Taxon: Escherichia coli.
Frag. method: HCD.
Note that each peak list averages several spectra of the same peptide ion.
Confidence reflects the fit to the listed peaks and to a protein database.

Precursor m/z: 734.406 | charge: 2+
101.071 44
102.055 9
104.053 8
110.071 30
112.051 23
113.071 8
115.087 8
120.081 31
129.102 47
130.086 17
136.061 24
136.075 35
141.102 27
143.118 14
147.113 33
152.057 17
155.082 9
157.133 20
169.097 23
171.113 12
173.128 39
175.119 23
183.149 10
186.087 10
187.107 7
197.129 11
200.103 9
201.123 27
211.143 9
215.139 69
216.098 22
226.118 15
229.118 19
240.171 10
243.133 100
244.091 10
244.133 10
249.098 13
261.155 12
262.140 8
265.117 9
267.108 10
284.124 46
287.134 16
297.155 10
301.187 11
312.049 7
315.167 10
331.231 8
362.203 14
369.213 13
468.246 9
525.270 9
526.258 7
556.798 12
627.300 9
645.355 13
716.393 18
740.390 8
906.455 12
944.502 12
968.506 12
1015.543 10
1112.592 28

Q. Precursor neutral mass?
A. Subtract 1.00728 from the m/z and multiply the result by 2: 1466.797 Da.

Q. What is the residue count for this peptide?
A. It has 14 residues.

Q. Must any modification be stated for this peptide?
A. Modifications to report: none.

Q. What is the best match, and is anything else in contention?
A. IEIPADIAANEALK 99%

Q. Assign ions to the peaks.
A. 147.113 is y1, 331.231 is y3, 645.355 is y6, 716.393 is y7, 944.502 is y9, 1015.543 is y10, 1112.592 is y11, 556.798 is y11^2, 243.133 is b2, 129.102 is y1-H2O, 130.086 is y1-NH3, 215.139 is a2, 284.124 is int(PAD), 468.246 is int(PADIA), 102.055 is E immonium, 244.133 is b2+i